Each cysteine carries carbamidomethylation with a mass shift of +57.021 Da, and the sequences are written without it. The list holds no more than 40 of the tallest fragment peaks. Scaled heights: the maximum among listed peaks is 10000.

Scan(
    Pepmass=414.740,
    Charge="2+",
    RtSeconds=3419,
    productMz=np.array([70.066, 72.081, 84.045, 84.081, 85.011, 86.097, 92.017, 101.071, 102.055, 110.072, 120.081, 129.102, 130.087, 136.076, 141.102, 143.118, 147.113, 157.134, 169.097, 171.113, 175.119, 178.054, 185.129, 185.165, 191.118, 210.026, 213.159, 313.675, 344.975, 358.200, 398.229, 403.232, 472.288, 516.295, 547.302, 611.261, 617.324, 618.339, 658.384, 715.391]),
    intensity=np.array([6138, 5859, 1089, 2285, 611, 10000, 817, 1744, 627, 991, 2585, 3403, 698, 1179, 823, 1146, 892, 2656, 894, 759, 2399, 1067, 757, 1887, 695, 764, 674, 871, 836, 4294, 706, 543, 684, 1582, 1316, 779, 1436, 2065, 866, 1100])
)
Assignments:
| m/z | ion |
|---|---|
| 70.066 | immonium P |
| 72.081 | immonium V |
| 86.097 | immonium L/I |
| 141.102 | internal PA-CO |
| 169.097 | internal PA |
| 175.119 | y1 |
| 185.165 | internal VL-CO |
| 213.159 | internal VL |
| 358.200 | y6++ |
| 547.302 | y4 |
| 618.339 | y5 |
| 715.391 | y6 |
Sequence: IPACVLR (confidence 0.95)
Modifications: only the fixed ones
Matched intensity: 53%
Bond coverage: 4 of 6
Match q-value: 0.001
Precursor neutral mass: 827.465 Da

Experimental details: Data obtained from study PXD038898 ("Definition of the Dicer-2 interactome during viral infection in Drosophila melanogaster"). The sample material stems from Drosophila melanogaster. The sample: material: whole adult flies; extract: anti-GFP immunoprecipitate. Cleavage enzyme: trypsin. Acquired on Q Exactive.